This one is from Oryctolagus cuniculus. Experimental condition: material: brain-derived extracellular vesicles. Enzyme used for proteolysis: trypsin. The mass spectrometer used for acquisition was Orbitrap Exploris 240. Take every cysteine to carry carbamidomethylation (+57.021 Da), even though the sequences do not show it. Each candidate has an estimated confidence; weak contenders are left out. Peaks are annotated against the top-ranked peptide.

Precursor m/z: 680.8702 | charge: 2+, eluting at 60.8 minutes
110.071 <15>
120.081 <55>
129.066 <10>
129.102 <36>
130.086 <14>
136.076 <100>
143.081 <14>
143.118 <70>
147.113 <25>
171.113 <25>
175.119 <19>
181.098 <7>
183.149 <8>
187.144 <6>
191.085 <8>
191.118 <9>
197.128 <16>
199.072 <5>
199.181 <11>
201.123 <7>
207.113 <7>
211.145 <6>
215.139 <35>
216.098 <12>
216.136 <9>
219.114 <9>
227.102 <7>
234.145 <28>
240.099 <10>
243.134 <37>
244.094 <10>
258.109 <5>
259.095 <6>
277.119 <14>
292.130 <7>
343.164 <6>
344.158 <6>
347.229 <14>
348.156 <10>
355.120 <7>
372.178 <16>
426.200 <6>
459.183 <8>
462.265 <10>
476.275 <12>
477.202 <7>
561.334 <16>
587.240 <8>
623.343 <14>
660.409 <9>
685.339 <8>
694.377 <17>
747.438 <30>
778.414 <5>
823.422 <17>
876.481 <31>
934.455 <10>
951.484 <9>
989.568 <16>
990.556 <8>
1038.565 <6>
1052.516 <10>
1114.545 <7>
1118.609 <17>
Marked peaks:
  175.119 y1 +R
  462.265 y4 +SSL
  561.334 y5 +V
  660.409 y6 +V
  747.438 y7 +S
  876.481 y8 +E
  989.568 y9 +L
  1118.609 y10 +E
  243.134 b2 +LE
  372.178 b3 +E
  215.139 a2
Sequence: LEELESVVSSLR
Confidence in the match: very strong
Modified residues: none; Elemental formula: C58H101N15O22; Mass error: +0.9 ppm; Matched intensity: 23%; Bonds covered: 8 of 11; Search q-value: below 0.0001; Protein: Tenascin (TNC, G1TW43); Observed mass: 1359.726 Da; Residues whose order the peaks leave open: L1-E2, S9-L11
Probably mixed in: GIVDQSQQAYQEAFEISK/3 at m/z 681.00, with y1 147.113, b2 171.113, y2 234.145, y3 347.229, y4 476.275, y5 623.343, y6 694.377, y7 823.422, y8 951.484, y9 1114.545